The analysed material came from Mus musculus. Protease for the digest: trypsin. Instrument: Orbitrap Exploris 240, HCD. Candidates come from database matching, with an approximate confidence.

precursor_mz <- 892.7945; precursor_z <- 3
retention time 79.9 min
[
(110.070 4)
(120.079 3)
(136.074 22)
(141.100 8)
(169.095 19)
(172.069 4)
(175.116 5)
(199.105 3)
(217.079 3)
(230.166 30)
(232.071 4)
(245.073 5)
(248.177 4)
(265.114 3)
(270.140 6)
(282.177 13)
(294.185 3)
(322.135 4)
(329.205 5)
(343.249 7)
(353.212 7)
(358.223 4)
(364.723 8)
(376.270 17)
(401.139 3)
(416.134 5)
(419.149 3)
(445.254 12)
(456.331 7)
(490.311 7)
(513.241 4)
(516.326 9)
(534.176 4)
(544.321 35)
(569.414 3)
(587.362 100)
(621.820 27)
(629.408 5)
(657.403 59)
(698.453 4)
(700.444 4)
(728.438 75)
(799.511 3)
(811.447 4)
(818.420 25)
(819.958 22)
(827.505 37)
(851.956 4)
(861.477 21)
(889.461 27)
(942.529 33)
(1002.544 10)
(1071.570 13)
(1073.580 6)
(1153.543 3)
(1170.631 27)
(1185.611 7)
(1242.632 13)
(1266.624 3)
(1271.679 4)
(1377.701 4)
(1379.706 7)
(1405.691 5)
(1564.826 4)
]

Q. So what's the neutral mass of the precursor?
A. 2675.362 Da. Working: subtract the proton mass 1.00728 from the m/z, then multiply by 3.

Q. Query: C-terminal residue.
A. Lysine, written K.

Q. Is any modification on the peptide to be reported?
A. Yes, it has a TMT 6/10/11-plex tag on the N-terminus, carbamidomethylation on C18 and a TMT 6/10/11-plex tag on K22.

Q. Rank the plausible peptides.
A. (+229.16)-GASVLAVDENGYTPALAC(+57.02)APNK(+229.16)
Certainty: 0.99
Runners-up: -

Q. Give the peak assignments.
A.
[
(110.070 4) ?
(120.079 3) ?
(136.074 22) imm. Y
(141.100 8) internal PA-28
(169.095 19) internal PA
(172.069 4) internal NG
(175.116 5) ?
(199.105 3) internal TP
(217.079 3) internal DE-28
(230.166 30) whole tag
(232.071 4) internal AC(+57.02)
(245.073 5) internal DE
(248.177 4) ?
(265.114 3) internal YT
(270.140 6) internal TPA
(282.177 13) internal PAL
(294.185 3) y3^2
(322.135 4) internal GYT
(329.205 5) ?
(343.249 7) ?
(353.212 7) internal PALA
(358.223 4) b2
(364.723 8) ?
(376.270 17) y1
(401.139 3) ?
(416.134 5) internal DENG
(419.149 3) ?
(445.254 12) b3
(456.331 7) ?
(490.311 7) y2
(513.241 4) internal PALAC(+57.02)
(516.326 9) a4
(534.176 4) ?
(544.321 35) b4
(569.414 3) ?
(587.362 100) y3
(621.820 27) ?
(629.408 5) a5
(657.403 59) b5
(698.453 4) ?
(700.444 4) a6
(728.438 75) b6
(799.511 3) a7
(811.447 4) ?
(818.420 25) y5
(819.958 22) ?
(827.505 37) b7
(851.956 4) ?
(861.477 21) ?
(889.461 27) y6
(942.529 33) b8
(1002.544 10) y7
(1071.570 13) b9
(1073.580 6) y8
(1153.543 3) ?
(1170.631 27) y9
(1185.611 7) b10
(1242.632 13) b11
(1266.624 3) ?
(1271.679 4) y10
(1377.701 4) a12
(1379.706 7) ?
(1405.691 5) b12
(1564.826 4) ?
]

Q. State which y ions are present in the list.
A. y1, y2, y3, y5, y6, y7, y8, y9 and y10.

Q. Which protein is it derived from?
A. Serine/threonine-protein phosphatase 6 regulatory ankyrin repeat subunit A (Ankrd28, Q505D1), residues 949 to 970.

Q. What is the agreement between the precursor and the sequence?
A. With a calculated m/z of 892.8071, the error comes to -14.1 ppm.

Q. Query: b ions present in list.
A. b2, b3, b4, b5, b6, b7, b8, b9, b10, b11 and b12.